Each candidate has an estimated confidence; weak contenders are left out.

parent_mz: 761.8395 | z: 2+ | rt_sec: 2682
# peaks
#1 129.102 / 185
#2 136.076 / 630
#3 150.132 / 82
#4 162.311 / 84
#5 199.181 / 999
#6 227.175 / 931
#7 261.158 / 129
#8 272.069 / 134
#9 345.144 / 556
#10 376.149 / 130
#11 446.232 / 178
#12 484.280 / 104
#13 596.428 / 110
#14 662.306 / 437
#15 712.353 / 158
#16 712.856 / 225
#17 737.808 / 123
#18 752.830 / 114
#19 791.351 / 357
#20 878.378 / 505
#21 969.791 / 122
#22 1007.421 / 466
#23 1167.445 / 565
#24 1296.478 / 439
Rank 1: LLEC(+57.02)ESESEGQNK, probability 99%
Chemical formula: C60H99N17O27S
Precursor mass error: +1.8 ppm
Share of listed intensity explained: 68%
Backbone bonds with an ion: 8 of 12
From protein: Transport and Golgi organization protein 1 homolog (MIA3, Q5JRA6)
Organism: Homo sapiens
Observed mass: 1521.664 Da
Order taken from the database: S8-E9, G10-Q11, N12-K13
Fragment annotation: y2 +NK (261.158), y4 +GQ (446.232), y6 +SE (662.306), y7 +E (791.351), y8 +S (878.378), y9 +E (1007.421), y10 +C(+57.02) (1167.445), y11 +E (1296.478), b2 +LL (227.175), y1-H2O (129.102), a2 (199.181), precursor-H2O++ (752.830)

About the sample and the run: The origin of the sample is Homo sapiens. Recorded for this sample: material: colorectal tissue, microdissected cells (FFPE); clinical group: adenoma. How were the ions fragmented? By HCD.